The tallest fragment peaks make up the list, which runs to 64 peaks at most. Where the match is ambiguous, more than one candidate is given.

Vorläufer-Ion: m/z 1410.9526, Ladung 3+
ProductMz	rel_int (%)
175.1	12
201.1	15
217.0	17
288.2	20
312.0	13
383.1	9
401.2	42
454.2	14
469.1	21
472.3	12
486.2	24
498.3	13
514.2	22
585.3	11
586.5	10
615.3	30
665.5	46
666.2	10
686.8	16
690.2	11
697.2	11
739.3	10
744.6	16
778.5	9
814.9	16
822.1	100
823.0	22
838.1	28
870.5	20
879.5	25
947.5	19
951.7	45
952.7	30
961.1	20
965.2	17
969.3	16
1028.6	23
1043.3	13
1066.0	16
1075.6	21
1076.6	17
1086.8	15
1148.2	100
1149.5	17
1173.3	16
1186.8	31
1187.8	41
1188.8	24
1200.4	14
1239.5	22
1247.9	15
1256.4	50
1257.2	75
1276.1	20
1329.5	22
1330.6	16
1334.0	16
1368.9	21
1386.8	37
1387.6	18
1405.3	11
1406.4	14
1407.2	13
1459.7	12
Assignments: {"175.1": "y1", "615.3": "y5", "744.6": "y6", "1329.5": "y11", "665.5": "y11 2+", "822.1": "y14 2+", "879.5": "y15 2+", "961.1": "y16 2+", "1406.4": "y24 2+", "1173.3": "y31 3+", "201.1": "b2", "401.2": "b4", "514.2": "b5", "585.3": "b6", "1386.8": "b26 2+", "312.0": "b3-H2O", "383.1": "b4-H2O", "486.2": "a5", "1405.3": "p-H2O 3+", "1330.6": "y11 isotope"}
Best hit: LSEALAEDGNYSAVGFTYGSDYYDPSEPTEEEEPSKQR
Probability correct: 0.90
Could also be: -
Error: +0.2 ppm
Cleavages seen: 14 of 37
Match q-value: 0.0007
Protein's organism: Mus musculus
Residues whose order the peaks leave open: L1-S2, E3-A4, D8-V14, G15-Y22, P25-S26, P28-E32, P34-Q37

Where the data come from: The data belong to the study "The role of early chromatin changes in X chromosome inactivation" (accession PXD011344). Biological source: Mus musculus. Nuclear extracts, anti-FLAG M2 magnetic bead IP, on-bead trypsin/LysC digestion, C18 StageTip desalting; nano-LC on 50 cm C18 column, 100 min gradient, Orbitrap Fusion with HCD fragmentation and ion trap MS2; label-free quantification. The sample: strain: TX1072 female embryonic stem cell line or derived clone; material: embryonic stem cell nuclear extract; extract: anti-FLAG immunoprecipitation, on-bead digest. Cleaved with trypsin. The measurements used Orbitrap Fusion as the mass spectrometer and HCD for fragmentation. The fragment scans are low resolution (about ±0.5 m/z).